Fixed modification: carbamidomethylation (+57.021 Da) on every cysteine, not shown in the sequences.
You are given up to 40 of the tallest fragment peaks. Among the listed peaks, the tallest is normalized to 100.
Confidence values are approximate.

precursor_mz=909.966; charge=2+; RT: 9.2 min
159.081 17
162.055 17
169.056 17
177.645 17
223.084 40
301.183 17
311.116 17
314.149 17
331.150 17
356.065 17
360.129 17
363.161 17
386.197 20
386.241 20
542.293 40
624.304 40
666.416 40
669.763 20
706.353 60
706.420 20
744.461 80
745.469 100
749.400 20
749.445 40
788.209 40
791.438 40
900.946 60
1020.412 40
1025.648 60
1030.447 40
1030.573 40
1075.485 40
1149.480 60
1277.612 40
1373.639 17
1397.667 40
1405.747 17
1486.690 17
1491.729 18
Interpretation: VNEAKPTDAQVEDFKK - tentative, 60% or another sequence or form - tentative, 40%
Peak assignments: 1277.612 -> y11, 1405.747 -> y12, 542.293 -> b5, 1397.667 -> b13, 900.946 -> prec-18^2

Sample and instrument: Sample details: organism: Schwanniomyces etchellsii; strain: CECT 11406; material: yeast cells. Proteolysis was carried out with trypsin. These spectra were measured on TripleTOF 6600+.